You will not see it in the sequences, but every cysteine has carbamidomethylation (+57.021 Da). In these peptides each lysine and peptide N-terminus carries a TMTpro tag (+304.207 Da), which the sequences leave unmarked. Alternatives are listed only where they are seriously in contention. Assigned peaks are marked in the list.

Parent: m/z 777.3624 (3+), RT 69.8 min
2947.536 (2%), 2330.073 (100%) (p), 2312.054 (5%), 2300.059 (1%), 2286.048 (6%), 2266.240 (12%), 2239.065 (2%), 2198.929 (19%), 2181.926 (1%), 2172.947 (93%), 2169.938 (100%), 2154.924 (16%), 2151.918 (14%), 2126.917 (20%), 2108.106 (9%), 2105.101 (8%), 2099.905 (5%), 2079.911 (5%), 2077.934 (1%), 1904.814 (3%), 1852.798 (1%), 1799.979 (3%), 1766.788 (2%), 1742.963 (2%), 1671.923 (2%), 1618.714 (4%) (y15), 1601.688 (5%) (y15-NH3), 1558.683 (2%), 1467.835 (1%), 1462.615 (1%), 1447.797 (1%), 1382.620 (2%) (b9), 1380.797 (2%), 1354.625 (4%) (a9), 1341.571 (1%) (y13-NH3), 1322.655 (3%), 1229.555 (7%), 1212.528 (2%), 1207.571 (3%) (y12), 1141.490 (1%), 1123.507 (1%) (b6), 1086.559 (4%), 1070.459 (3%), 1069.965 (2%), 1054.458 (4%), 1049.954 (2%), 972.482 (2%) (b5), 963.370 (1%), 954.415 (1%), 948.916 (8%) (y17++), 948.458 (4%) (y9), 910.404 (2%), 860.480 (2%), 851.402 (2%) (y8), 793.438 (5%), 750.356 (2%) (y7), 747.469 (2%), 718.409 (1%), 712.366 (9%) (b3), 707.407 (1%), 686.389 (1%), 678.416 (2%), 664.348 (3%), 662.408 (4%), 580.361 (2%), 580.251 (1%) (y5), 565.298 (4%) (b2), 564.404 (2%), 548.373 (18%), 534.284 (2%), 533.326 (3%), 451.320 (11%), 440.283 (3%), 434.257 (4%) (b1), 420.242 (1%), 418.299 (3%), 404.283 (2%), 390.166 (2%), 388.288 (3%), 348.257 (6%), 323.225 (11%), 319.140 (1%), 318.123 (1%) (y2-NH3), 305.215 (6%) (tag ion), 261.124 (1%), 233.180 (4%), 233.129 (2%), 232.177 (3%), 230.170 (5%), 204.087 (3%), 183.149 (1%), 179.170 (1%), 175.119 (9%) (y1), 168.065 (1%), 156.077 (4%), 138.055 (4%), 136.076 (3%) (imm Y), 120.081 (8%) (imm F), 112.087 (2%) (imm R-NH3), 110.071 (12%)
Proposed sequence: EMFPYEASTPTGISASCR, carrying a sodium ion in place of a proton (+21.982 Da) at an undetermined site
Probability: 40%
Runners-up: something else, probability 60%

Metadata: Species: Rattus norvegicus. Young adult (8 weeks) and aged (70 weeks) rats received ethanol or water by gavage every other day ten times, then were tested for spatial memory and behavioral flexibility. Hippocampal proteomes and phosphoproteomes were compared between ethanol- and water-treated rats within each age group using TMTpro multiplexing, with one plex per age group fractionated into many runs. Recorded for this sample: material: hippocampus; time: aged (70 weeks old at start); tmt mix: ethanol gavage and water gavage rats; fraction: 22. Digestion enzyme: trypsin. Recorded on Q Exactive HF.